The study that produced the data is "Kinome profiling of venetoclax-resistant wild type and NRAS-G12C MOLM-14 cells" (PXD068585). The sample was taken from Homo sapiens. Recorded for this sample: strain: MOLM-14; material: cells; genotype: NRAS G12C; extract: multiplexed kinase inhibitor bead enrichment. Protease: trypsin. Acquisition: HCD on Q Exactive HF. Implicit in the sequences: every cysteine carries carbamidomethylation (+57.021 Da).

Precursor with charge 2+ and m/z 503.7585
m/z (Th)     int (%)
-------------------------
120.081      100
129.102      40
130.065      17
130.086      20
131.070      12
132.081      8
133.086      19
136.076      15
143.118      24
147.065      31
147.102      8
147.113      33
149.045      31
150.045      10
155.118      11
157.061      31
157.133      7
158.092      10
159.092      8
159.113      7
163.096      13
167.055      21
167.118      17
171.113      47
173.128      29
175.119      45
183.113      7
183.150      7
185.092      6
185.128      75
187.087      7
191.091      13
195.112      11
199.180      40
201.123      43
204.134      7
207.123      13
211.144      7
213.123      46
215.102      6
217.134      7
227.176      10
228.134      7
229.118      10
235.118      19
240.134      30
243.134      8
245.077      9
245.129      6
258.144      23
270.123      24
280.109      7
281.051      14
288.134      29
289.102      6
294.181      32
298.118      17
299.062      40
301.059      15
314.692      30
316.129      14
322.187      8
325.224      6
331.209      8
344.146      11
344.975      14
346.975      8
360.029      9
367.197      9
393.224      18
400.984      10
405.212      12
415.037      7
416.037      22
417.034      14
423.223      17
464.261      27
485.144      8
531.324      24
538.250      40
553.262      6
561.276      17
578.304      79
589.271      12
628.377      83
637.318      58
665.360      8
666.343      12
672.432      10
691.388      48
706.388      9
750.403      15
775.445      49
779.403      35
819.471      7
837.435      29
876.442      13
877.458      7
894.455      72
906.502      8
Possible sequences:
- EWINAAFR 0.99
PTMs: none
Intensity explained: 20%
Backbone bonds with an ion: 6 of 7
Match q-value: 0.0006
From protein: Conserved oligomeric Golgi complex subunit 7 (COG7, P83436)
Position in protein: 15-22
Protein's organism: Homo sapiens
Measured neutral mass: 1005.502 Da
Order taken from the database: E1-W2
Fragment assignments:
120.081  imm(F)
158.092  y_1-NH3
159.092  imm(W)
175.119  y_1
288.134  a_2
298.118  b_2-H2O
316.129  b_2
322.187  y_2
393.224  y_3
464.261  y_4
561.276  y_5-NH3
578.304  y_5
691.388  y_6
Probably co-isolated: LGSLVDEFK, 2+, precursor 504.27. Ions: y_1 147.113, b_2 171.113, b_3 258.144, y_2 294.181, y_3 423.223, y_4 538.250, y_5 637.318, y_6 750.403, y_7 837.435, y_8 894.455